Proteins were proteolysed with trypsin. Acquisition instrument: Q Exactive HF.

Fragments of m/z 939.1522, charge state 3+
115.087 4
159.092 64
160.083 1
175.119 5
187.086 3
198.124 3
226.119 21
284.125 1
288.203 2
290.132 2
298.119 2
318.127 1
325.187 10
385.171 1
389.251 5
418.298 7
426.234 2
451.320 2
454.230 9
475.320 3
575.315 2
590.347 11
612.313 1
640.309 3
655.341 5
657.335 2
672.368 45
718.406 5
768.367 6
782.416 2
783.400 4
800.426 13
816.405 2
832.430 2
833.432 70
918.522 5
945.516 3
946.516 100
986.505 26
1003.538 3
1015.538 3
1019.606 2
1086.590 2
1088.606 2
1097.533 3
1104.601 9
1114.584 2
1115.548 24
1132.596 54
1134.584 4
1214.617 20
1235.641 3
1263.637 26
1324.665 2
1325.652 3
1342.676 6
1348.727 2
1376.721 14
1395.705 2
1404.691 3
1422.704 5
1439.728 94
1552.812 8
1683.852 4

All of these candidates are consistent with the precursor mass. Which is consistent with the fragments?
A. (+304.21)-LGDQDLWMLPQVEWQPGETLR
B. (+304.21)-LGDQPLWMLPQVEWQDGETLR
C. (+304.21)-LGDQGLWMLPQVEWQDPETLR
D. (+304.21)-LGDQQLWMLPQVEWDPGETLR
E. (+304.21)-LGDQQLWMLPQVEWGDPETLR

Answer: A

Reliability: confident, 99%
Explained peaks: {"immonium W": 159.092, "y1+": 175.119, "internal PQ-CO": 198.124, "internal PQ": 226.119, "internal PGE": 284.125, "y2+": 288.203, "internal WM-CO": 290.132, "internal WM": 318.127, "internal PQV": 325.187, "internal PGET": 385.171, "y3+": 389.251, "b1+": 418.298, "internal PQVE": 454.230, "b2+": 475.320, "y5+": 575.315, "b3+": 590.347, "internal PQVEW": 640.309, "y6-NH3+": 655.341, "y6+": 672.368, "b4+": 718.406, "internal PQVEWQ": 768.367, "y7-H2O+": 782.416, "y7-NH3+": 783.400, "y7+": 800.426, "b5-NH3+": 816.405, "b5+": 833.432, "a6+": 918.522, "b6+": 946.516, "y8+": 986.505, "y9-H2O+": 1097.533, "a7+": 1104.601, "b7-H2O+": 1114.584, "y9+": 1115.548, "b7+": 1132.596, "y10+": 1214.617, "a8+": 1235.641, "b8+": 1263.637, "y11-H2O+": 1324.665, "y11-NH3+": 1325.652, "y11+": 1342.676, "a9+": 1348.727, "b9+": 1376.721, "y12-NH3+": 1422.704, "y12+": 1439.728, "y13+": 1552.812, "y14+": 1683.852}